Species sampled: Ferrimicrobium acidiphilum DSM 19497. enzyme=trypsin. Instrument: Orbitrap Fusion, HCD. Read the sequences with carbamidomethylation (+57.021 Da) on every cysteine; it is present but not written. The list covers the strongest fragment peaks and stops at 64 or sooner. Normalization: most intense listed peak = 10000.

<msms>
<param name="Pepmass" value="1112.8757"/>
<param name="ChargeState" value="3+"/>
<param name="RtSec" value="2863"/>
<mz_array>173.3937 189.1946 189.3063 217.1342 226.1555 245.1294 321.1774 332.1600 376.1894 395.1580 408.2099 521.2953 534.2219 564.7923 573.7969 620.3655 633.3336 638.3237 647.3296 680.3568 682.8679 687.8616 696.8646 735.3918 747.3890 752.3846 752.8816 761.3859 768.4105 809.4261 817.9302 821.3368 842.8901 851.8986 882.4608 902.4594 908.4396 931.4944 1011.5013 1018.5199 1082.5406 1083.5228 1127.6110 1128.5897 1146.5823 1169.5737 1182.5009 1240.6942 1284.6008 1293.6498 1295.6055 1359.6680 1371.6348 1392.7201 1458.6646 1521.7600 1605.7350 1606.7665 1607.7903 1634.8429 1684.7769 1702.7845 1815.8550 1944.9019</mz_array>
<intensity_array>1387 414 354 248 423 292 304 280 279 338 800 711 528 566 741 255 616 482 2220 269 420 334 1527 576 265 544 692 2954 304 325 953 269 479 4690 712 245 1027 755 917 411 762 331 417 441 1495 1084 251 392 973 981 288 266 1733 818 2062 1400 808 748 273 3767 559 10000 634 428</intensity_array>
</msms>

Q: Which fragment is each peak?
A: {"y16": 1702.7845, "y16^2": 851.8986, "b15": 1634.8429, "b14^2": 761.3859, "b12^2": 647.3296, "y14": 1458.6646, "y13": 1371.6348, "b13^2": 696.8646, "b11": 1146.5823, "b14": 1521.7600, "y11": 1169.5737, "y17^2": 908.4396, "b12": 1293.6498, "y12": 1284.6008, "b15^2": 817.9302, "y9": 1011.5013, "b13": 1392.7201, "y15": 1605.7350, "y4": 408.2099, "y10": 1082.5406, "b9": 931.4944, "b11^2": 573.7969, "y8": 882.4608, "y5": 521.2953, "b14-H2O^2 isotope": 752.8816, "y7": 735.3918, "b11-H2O^2": 564.7923, "y16-H2O": 1684.7769, "b14-H2O^2": 752.3846, "PFSSD internal": 534.2219, "b12-H2O^2": 638.3237, "y16-H2O^2": 842.8901, "y18": 1944.9019, "PK internal": 226.1555, "b10": 1018.5199, "b4": 395.1580, "b13-H2O^2": 687.8616, "y3": 321.1774, "PF internal": 245.1294, "PFS internal": 332.1600, "FVE internal": 376.1894, "y6": 620.3655, "PF-CO internal": 217.1342}

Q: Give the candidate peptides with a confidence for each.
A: YSGSPKPTLSQFVELPFSSDSAEFN[+0.9840]VLSSSK
ID confidence: confident
Alternatives: none close

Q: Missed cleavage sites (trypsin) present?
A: Missed sites: 0.

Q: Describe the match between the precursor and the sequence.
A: m/z calculated: 1112.8768. Resulting error: -1.0 ppm.

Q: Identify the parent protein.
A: Oligopeptide-binding protein AppA (appA1, A0A0D8FR19), residues 273 to 303.

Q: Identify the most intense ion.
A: Ion: y16. m/z: 1702.7845. Corresponds to the last 16 residues (PFSSDSAEFNVLSSSK), charge 1+.